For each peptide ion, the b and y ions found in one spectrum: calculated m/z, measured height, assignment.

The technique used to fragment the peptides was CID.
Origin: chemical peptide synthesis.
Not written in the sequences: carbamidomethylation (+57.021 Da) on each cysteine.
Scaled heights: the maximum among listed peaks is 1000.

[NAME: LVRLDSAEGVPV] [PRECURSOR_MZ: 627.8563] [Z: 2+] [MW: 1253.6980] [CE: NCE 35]
m/z|Height|ion
371.229|1000|y4
884.484|600|b8
1042.553|250|y10
521.780|200|y10 2+
213.160|60|b2
571.309|30|y6
471.256|20|b9 2+
886.452|20|y9
500.271|10|y5
END

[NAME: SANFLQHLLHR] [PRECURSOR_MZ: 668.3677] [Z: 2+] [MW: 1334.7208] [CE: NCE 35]
m/z|Height|ion
803.464|1000|y6
675.405|830|y5
589.333|740|y9 2+
916.548|610|y7
425.262|530|y3
911.473|520|b8
1024.557|500|b9
538.346|490|y4
1161.616|390|b10
532.312|360|y8 2+
312.178|300|y2
798.389|280|b7
420.188|220|b4
581.312|170|b10 2+
533.272|160|b5
1063.616|130|y8
624.852|120|y10 2+
458.777|100|y7 2+
273.119|80|b3
402.235|70|y6 2+
661.330|70|b6
1177.659|30|y9
338.206|10|y5 2+
END

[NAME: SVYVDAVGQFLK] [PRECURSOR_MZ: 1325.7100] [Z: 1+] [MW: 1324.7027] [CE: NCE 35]
m/z|Height|ion
762.451|1000|y7
592.345|700|y5
1139.609|340|y10
691.414|310|y6
877.478|290|y8
1066.520|220|b10
976.546|150|y9
635.304|120|b6
734.372|110|b7
449.239|70|b4
535.324|70|y4
407.265|60|y3
791.393|60|b8
919.452|60|b9
564.266|50|b5
1179.604|50|b11
END

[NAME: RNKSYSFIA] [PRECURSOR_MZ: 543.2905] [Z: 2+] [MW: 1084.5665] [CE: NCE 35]
m/z|Height|ion
498.767|1000|b8 2+
883.442|200|b7
399.246|164|b3
442.225|146|b7 2+
486.278|127|b4
649.342|127|b5
203.139|73|y2
736.374|73|b6
271.151|55|b2
815.430|55|y7
325.174|36|b5 2+
408.219|36|y7 2+
465.240|36|y8 2+
368.690|18|b6 2+
END

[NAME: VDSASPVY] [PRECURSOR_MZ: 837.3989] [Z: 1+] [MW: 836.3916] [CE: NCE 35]
m/z|Height|ion
378.202|1000|y3
656.325|630|b7
465.234|200|y4
460.204|80|b5
557.257|80|b6
623.304|60|y6
536.271|30|y5
281.150|20|y2
738.330|10|y7
END

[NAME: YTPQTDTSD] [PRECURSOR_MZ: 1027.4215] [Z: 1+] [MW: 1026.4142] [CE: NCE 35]
m/z|Height|ion
763.310|1000|y7
894.384|90|b8
807.352|60|b7
706.304|40|b6
538.199|20|y5
490.230|10|b4
591.277|10|b5
864.358|10|y8
END